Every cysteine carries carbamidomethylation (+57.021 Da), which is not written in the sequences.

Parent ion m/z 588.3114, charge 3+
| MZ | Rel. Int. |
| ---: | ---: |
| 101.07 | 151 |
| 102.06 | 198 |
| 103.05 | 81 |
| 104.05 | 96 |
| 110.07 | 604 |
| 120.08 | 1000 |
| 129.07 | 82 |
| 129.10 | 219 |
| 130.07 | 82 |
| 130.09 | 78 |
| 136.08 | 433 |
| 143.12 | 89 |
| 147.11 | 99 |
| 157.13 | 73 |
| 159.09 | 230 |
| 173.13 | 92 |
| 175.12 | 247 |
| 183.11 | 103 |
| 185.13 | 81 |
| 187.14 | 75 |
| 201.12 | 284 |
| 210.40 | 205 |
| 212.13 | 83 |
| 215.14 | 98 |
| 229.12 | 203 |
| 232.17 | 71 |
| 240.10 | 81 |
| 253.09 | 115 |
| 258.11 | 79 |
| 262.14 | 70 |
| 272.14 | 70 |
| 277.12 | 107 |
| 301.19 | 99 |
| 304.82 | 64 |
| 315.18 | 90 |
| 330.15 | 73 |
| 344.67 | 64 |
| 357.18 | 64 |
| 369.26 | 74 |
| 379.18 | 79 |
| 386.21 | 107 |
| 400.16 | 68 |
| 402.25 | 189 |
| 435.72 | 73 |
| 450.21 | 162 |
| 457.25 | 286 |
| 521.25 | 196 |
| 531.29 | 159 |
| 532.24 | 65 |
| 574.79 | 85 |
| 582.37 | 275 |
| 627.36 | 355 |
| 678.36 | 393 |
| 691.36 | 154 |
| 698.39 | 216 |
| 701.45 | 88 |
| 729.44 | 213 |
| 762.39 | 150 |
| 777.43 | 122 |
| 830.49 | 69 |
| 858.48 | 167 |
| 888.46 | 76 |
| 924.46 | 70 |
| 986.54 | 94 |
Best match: VEQALM[Oxidation]VTIAGIAAGM[Oxidation]R 99%
Modified residues: oxidation on M6 and oxidation on M16
Formula: C74H131N21O24S2
Explained intensity: 31%
Bonds covered: 9 of 16
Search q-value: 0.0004
Protein: Phosphoenolpyruvate carboxylase (ppc, Q8X743)
Protein's organism: Escherichia coli
Stretches of unproven order: V1-E2, A4-T8, G11-I12, G15-M16
Labelled peaks: Imm-Q (101.07); Imm-E (102.06); Imm-M (104.05); y1 (175.12); a2 (201.12); b2 (229.12); y3-CH4SO (315.18); b3 (357.18); y3 (379.18); y4-CH4SO (386.21); y4 (450.21); y5-CH4SO (457.25); y5 (521.25); y7-CH4SO (627.36); y7 (691.36); y8-CH4SO (698.39); y8 (762.39); b8 (888.46)

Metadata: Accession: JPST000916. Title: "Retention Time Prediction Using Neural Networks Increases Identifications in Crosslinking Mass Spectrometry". The analysed material came from Escherichia coli. The study develops a neural network (xiRT) to predict chromatographic retention times of crosslinked peptides and uses them to rescore crosslink identifications. Data come from a DSS-crosslinked E. coli lysate separated by SEC, SCX, hSAX and reversed-phase chromatography, and from a crosslinked Fanconi anaemia monoubiquitin ligase complex separated by SCX and reversed phase. The sample: strain: K-12 BW25113; material: cell lysate (soluble high molecular weight proteome); treatment: crosslinked with disuccinimidyl suberate; extract: SEC fractions pooled, SCX and hSAX fractionation; fraction: SCX 18, hSAX 10. Digestion protease: trypsin. MS/MS acquired on Q Exactive.